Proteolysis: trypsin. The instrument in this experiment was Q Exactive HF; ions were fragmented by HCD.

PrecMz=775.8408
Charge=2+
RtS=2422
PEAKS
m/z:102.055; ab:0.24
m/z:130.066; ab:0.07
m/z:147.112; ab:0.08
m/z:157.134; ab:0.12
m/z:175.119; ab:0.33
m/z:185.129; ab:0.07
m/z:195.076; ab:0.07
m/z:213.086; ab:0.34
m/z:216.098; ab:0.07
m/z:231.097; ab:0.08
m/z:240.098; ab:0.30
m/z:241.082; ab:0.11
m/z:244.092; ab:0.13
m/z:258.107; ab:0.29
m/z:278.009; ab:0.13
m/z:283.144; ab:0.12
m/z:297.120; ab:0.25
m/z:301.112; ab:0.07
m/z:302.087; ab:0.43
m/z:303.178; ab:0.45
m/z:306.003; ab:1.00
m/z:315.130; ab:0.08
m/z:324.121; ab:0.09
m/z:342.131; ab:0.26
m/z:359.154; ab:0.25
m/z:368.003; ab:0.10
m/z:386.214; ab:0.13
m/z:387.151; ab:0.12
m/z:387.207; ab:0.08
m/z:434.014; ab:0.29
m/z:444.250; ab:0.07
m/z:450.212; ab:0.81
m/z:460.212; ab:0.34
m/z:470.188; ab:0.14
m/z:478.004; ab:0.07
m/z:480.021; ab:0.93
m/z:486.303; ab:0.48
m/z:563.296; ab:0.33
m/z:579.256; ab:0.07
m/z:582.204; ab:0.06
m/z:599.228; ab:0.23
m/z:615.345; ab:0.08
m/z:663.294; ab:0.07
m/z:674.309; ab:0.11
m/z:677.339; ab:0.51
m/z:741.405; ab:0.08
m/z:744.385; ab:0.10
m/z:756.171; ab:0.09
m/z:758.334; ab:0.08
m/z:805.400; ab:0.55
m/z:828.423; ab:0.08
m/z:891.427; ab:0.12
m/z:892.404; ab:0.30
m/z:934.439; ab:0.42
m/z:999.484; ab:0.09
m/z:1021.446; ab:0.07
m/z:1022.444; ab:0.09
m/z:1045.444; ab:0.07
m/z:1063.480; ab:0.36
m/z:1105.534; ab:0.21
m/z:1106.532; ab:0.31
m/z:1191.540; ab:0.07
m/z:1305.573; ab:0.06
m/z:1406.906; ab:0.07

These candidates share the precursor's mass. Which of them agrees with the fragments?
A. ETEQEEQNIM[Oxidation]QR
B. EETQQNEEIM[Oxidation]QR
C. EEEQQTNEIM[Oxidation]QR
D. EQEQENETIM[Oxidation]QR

Result: A, ETEQEEQNIM[Oxidation]QR.

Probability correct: 0.99
Explained peaks: 102.055 a1, 175.119 y1, 213.086 b2-H2O, 231.097 b2, 303.178 y2, 342.131 b3-H2O, 359.154 internal-TEQ, 386.214 y3-CH4SO, 387.151 internal-EQE, 450.212 y3, 470.188 b4-H2O, 563.296 y4, 599.228 b5-H2O, 677.339 y5, 805.400 y6, 934.439 y7, 999.484 y8-CH4SO, 1063.480 y8, 1191.540 y9